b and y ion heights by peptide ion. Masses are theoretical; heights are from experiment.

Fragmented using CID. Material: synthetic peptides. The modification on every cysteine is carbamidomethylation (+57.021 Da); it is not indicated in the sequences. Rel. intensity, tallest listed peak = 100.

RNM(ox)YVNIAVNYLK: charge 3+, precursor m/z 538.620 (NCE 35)
[
260.1969 Th / 4 [y2]
291.1287 Th / 4 [b4^2]
318.6894 Th / 3 [y5^2]
340.6629 Th / 29 [b5^2]
354.2080 Th / 8 [y6^2]
397.6843 Th / 21 [b6^2]
410.7500 Th / 12 [y7^2]
418.1867 Th / 10 [b3]
423.2602 Th / 7 [y3]
454.2263 Th / 99 [b7^2]
467.7715 Th / 22 [y8^2]
489.7449 Th / 86 [b8^2]
517.3057 Th / 8 [y9^2]
581.2501 Th / 17 [b4]
596.3006 Th / 3 [b10^2]
636.3715 Th / 75 [y5]
677.8323 Th / 7 [b11^2]
680.3185 Th / 19 [b5]
707.4086 Th / 100 [y6]
734.3743 Th / 19 [b12^2]
794.3614 Th / 35 [b6]
820.4927 Th / 11 [y7]
907.4454 Th / 6 [b7]
934.5356 Th / 22 [y8]
978.4825 Th / 3 [b8]
]

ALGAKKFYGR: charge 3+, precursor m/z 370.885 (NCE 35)
[
175.1190 Th / 3 [y1]
185.1284 Th / 8 [b2]
232.1404 Th / 2 [y2]
271.6397 Th / 5 [y4^2]
285.1921 Th / 1 [b6^2]
313.1870 Th / 2 [b4]
335.6872 Th / 2 [y5^2]
395.2037 Th / 4 [y3]
399.7347 Th / 3 [y6^2]
435.2532 Th / 3 [y7^2]
463.7640 Th / 100 [y8^2]
520.3060 Th / 6 [y9^2]
542.2722 Th / 3 [y4]
569.3770 Th / 2 [b6]
670.3671 Th / 2 [y5]
]

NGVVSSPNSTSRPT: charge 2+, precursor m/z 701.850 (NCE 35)
[
217.1183 Th / 5 [y2]
271.1401 Th / 8 [b3]
370.2085 Th / 5 [b4]
373.2194 Th / 2 [y3]
381.6907 Th / 3 [y7^2]
430.2170 Th / 4 [y8^2]
457.2405 Th / 12 [b5]
460.2514 Th / 8 [y4]
473.7331 Th / 6 [y9^2]
517.2491 Th / 4 [y10^2]
544.2725 Th / 11 [b6]
561.2991 Th / 15 [y5]
566.7833 Th / 5 [y11^2]
593.7942 Th / 12 [b12^2]
616.3175 Th / 2 [y12^2]
641.3253 Th / 6 [b7]
642.3206 Th / 31 [b13^2]
644.8282 Th / 2 [y13^2]
648.3311 Th / 12 [y6]
755.3682 Th / 2 [b8]
762.3741 Th / 2 [y7]
842.4003 Th / 4 [b9]
859.4268 Th / 56 [y8]
943.4479 Th / 3 [b10]
946.4589 Th / 100 [y9]
1030.4800 Th / 3 [b11]
1033.4908 Th / 26 [y10]
1132.5593 Th / 11 [y11]
1186.5811 Th / 19 [b12]
]

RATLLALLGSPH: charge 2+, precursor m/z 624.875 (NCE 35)
[
253.1295 Th / 30 [y2]
312.1792 Th / 1 [y6^2]
340.1616 Th / 3 [y3]
370.2449 Th / 5 [b7^2]
397.1830 Th / 11 [y4]
426.7869 Th / 5 [b8^2]
442.2773 Th / 3 [b4]
455.2976 Th / 3 [b9^2]
498.8137 Th / 2 [b10^2]
510.2671 Th / 14 [y5]
511.3057 Th / 7 [y10^2]
546.8242 Th / 5 [y11^2]
555.3613 Th / 11 [b5]
694.3882 Th / 6 [y7]
739.4825 Th / 36 [b7]
807.4723 Th / 2 [y8]
852.5665 Th / 36 [b8]
909.5880 Th / 15 [b9]
920.5564 Th / 1 [y9]
996.6201 Th / 100 [b10]
1021.6041 Th / 1 [y10]
1092.6411 Th / 3 [y11]
1093.6729 Th / 13 [b11]
]

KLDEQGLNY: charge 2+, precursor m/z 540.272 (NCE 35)
[
182.0812 Th / 33 [y1]
242.1863 Th / 5 [b2]
296.1241 Th / 55 [y2]
357.2133 Th / 10 [b3]
392.7136 Th / 11 [b7^2]
409.2082 Th / 4 [y3]
449.7351 Th / 21 [b8^2]
466.2296 Th / 16 [y4]
486.2558 Th / 23 [b4]
594.2882 Th / 15 [y5]
614.3144 Th / 30 [b5]
671.3359 Th / 13 [b6]
723.3308 Th / 6 [y6]
784.4199 Th / 100 [b7]
838.3577 Th / 7 [y7]
898.4629 Th / 99 [b8]
]

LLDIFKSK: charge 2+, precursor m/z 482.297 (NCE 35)
[
147.1128 Th / 2 [y1]
227.1754 Th / 24 [b2]
234.1448 Th / 5 [y2]
342.2024 Th / 23 [b3]
362.2398 Th / 6 [y3]
369.2133 Th / 12 [y6^2]
409.2445 Th / 2 [b7^2]
425.7553 Th / 18 [y7^2]
455.2864 Th / 10 [b4]
509.3082 Th / 24 [y4]
602.3548 Th / 4 [b5]
622.3923 Th / 17 [y5]
730.4498 Th / 1 [b6]
737.4192 Th / 100 [y6]
817.4818 Th / 3 [b7]
850.5033 Th / 6 [y7]
]

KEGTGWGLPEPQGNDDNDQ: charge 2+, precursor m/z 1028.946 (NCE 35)
[
416.2140 Th / 1 [b4]
606.2002 Th / 2 [y5]
659.3148 Th / 14 [b6]
716.3362 Th / 6 [b7]
720.2431 Th / 2 [y6]
777.2646 Th / 10 [y7]
829.4203 Th / 99 [b8]
841.3763 Th / 2 [b16^2]
898.3977 Th / 7 [b17^2]
905.3231 Th / 2 [y8]
926.4730 Th / 4 [b9]
955.9112 Th / 41 [b18^2]
1002.3759 Th / 100 [y9]
1055.5156 Th / 94 [b10]
1131.4185 Th / 2 [y10]
1152.5684 Th / 2 [b11]
1228.4713 Th / 98 [y11]
1280.6270 Th / 20 [b12]
1337.6484 Th / 4 [b13]
1341.5553 Th / 8 [y12]
1398.5768 Th / 19 [y13]
1451.6914 Th / 5 [b14]
1566.7183 Th / 4 [b15]
1584.6561 Th / 2 [y14]
1641.6776 Th / 3 [y15]
1681.7452 Th / 4 [b16]
1799.7467 Th / 2 [y17]
]

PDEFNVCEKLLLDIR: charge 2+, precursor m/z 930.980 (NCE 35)
[
288.2030 Th / 56 [y2]
342.1296 Th / 6 [b3]
403.2299 Th / 9 [y3]
489.1980 Th / 7 [b4]
516.3140 Th / 9 [y4]
603.2409 Th / 7 [b5]
629.3981 Th / 24 [y5]
686.8845 Th / 6 [y11^2]
702.3093 Th / 15 [b6]
742.4822 Th / 27 [y6]
760.4187 Th / 21 [y12^2]
787.3820 Th / 2 [b13^2]
824.9400 Th / 91 [y13^2]
862.3400 Th / 4 [b7]
870.5771 Th / 24 [y7]
882.4535 Th / 11 [y14^2]
991.3826 Th / 8 [b8]
999.6197 Th / 16 [y8]
1119.4775 Th / 11 [b9]
1159.6504 Th / 63 [y9]
1232.5616 Th / 21 [b10]
1258.7188 Th / 20 [y10]
1345.6456 Th / 18 [b11]
1372.7617 Th / 17 [y11]
1458.7297 Th / 14 [b12]
1519.8301 Th / 3 [y12]
1573.7567 Th / 100 [b13]
1686.8407 Th / 5 [b14]
]

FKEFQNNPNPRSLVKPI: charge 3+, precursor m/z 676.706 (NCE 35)
[
229.1547 Th / 14 [y2]
276.1707 Th / 4 [b2]
357.2496 Th / 2 [y3]
405.2133 Th / 4 [b3]
455.2976 Th / 2 [y8^2]
552.2817 Th / 3 [b4]
560.8455 Th / 7 [y10^2]
569.4021 Th / 1 [y5]
617.8669 Th / 4 [y11^2]
656.4341 Th / 2 [y6]
730.3575 Th / 3 [b12^2]
738.9177 Th / 4 [y13^2]
786.8995 Th / 7 [b13^2]
794.3832 Th / 2 [b6]
812.5353 Th / 16 [y7]
836.4337 Th / 28 [b14^2]
876.9732 Th / 39 [y15^2]
900.4812 Th / 100 [b15^2]
908.4261 Th / 4 [b7]
909.5880 Th / 3 [y8]
949.0076 Th / 1 [b16^2]
1119.5217 Th / 1 [b9]
1120.6837 Th / 4 [y10]
]

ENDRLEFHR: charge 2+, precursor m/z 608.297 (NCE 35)
[
175.1190 Th / 11 [y1]
312.1779 Th / 5 [y2]
429.2407 Th / 100 [y6^2]
459.2463 Th / 41 [y3]
486.7541 Th / 11 [y7^2]
515.2208 Th / 9 [b4]
521.2410 Th / 9 [b8^2]
543.7756 Th / 52 [y8^2]
588.2889 Th / 11 [y4]
628.3049 Th / 2 [b5]
701.3729 Th / 14 [y5]
757.3475 Th / 34 [b6]
904.4159 Th / 11 [b7]
1041.4749 Th / 59 [b8]
]

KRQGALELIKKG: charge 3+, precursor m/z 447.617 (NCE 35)
[
204.1343 Th / 28 [y2]
223.1603 Th / 1 [y4^2]
271.1639 Th / 7 [b5^2]
279.7023 Th / 20 [y5^2]
285.2033 Th / 4 [b2]
327.7059 Th / 35 [b6^2]
332.2292 Th / 19 [y3]
344.2236 Th / 9 [y6^2]
392.2272 Th / 36 [b7^2]
400.7657 Th / 20 [y7^2]
413.2619 Th / 11 [b3]
436.2842 Th / 100 [y8^2]
464.7949 Th / 3 [y9^2]
470.2834 Th / 3 [b4]
505.3113 Th / 36 [b9^2]
528.8242 Th / 5 [y10^2]
541.3205 Th / 21 [b5]
558.3973 Th / 36 [y5]
569.3588 Th / 51 [b10^2]
606.8748 Th / 17 [y11^2]
633.4062 Th / 3 [b11^2]
654.4045 Th / 13 [b6]
687.4399 Th / 25 [y6]
783.4471 Th / 9 [b7]
800.5240 Th / 4 [y7]
896.5312 Th / 5 [b8]
1009.6153 Th / 11 [b9]
]

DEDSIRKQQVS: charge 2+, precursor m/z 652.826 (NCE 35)
[
205.1183 Th / 1 [y2]
245.0768 Th / 15 [b2]
333.1768 Th / 3 [y3]
360.1038 Th / 12 [b3]
422.7116 Th / 3 [b7^2]
429.7614 Th / 5 [y7^2]
447.1358 Th / 14 [b4]
461.2354 Th / 4 [y4]
473.2774 Th / 66 [y8^2]
486.7409 Th / 8 [b8^2]
530.7909 Th / 44 [y9^2]
550.7702 Th / 27 [b9^2]
560.2198 Th / 5 [b5]
589.3304 Th / 10 [y5]
595.3122 Th / 100 [y10^2]
600.3044 Th / 67 [b10^2]
716.3210 Th / 33 [b6]
745.4315 Th / 18 [y6]
844.4159 Th / 32 [b7]
858.5156 Th / 7 [y7]
945.5476 Th / 7 [y8]
972.4745 Th / 23 [b8]
1060.5746 Th / 7 [y9]
1100.5331 Th / 4 [b9]
]